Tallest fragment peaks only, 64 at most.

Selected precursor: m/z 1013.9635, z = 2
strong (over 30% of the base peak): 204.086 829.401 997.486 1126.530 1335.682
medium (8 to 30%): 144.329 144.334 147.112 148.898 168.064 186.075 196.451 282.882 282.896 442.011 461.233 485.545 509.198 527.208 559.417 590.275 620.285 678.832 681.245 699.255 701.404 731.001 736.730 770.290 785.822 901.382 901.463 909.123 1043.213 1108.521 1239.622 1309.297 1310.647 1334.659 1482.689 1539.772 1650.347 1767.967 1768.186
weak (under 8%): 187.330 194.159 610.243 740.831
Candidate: EGEAGTGDAIEPAPAAEGEAGK [probable, 90%]
Calculated monoisotopic mass: 2025.9127 Da | Explained intensity: 37% | Taxon: Sparus aurata | Precursor neutral mass: 2025.912 Da | Order not shown by the fragments: E1-T6, G7-D8, P12-A13, P14-A16, G18-G21
Peak annotations: {"997.486": "y11", "829.401": "y9", "1126.530": "y12", "1108.521": "y12-H2O", "461.233": "y5", "1239.622": "y13", "770.290": "b9-H2O", "1310.647": "y14", "527.208": "b6-H2O", "901.382": "b10", "699.255": "b8-H2O", "590.275": "y6", "147.112": "y1", "1482.689": "y16"}

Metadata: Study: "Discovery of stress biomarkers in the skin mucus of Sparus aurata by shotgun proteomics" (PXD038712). Species sampled: Sparus aurata. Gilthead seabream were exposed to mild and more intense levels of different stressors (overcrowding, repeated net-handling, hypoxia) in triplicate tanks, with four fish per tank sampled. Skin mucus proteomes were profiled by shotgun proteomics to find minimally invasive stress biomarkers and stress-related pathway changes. Sample conditions: material: skin mucus; treatment: hypoxia. Protein digestion was performed with trypsin. The instrument in this experiment was Q Exactive.